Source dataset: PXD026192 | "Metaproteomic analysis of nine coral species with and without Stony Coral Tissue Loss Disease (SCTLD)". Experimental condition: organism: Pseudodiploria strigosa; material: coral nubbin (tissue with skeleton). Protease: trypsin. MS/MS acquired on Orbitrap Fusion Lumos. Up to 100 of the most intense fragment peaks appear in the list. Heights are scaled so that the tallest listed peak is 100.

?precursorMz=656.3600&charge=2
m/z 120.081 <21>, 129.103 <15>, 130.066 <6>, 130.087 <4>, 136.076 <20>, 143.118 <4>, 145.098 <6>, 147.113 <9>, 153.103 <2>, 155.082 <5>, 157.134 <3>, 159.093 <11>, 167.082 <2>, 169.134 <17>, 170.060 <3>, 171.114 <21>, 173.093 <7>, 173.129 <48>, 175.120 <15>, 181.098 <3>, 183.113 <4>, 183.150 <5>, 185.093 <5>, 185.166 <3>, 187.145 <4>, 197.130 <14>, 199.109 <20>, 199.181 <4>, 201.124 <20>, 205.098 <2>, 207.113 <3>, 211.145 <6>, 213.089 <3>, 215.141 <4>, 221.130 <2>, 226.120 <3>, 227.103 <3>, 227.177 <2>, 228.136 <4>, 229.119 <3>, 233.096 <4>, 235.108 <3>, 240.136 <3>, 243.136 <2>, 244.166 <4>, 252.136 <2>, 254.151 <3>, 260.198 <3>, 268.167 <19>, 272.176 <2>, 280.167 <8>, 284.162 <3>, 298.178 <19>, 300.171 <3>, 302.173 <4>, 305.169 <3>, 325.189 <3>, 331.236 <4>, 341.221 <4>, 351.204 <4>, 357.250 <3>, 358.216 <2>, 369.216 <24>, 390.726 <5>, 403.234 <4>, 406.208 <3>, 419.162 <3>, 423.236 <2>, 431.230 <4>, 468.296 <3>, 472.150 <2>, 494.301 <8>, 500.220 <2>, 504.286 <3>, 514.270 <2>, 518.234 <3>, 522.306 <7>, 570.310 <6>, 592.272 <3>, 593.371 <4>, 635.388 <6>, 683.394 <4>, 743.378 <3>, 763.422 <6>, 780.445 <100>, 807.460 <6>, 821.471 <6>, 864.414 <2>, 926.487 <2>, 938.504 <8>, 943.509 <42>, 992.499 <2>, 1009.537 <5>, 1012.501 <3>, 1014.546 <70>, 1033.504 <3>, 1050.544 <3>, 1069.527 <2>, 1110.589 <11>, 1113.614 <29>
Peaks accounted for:
y1: 175.120
y3: 423.236
y4: 570.310
y5: 683.394
y6: 780.445
y6^2: 390.726
y7: 943.509
y8: 1014.546
y9: 1113.614
b2: 199.109
b3: 298.178
b4: 369.216
y3-NH3: 406.208
y6-NH3: 763.422
y7-NH3: 926.487
b2-H2O: 181.098
b3-H2O: 280.167
b4-H2O: 351.204
b5-H2O: 514.270
a2: 171.114
a4: 341.221
internal PV-CO: 169.134
internal PI-CO: 183.150
internal PV: 197.130
internal AY-CO: 207.113
internal PI: 211.145
internal AY: 235.108
internal PVA: 268.167
internal PIF: 358.216
internal PVAY: 431.230
F immonium: 120.081
Y immonium: 136.076
Call: TPVAYPIFTFR
Probability correct: 0.99
Modifications: none
Molecular formula: C65H94N14O15
Calculated mass: 1310.7023 Da
Intensity explained: 60%
Cleavages seen: 8 of 10
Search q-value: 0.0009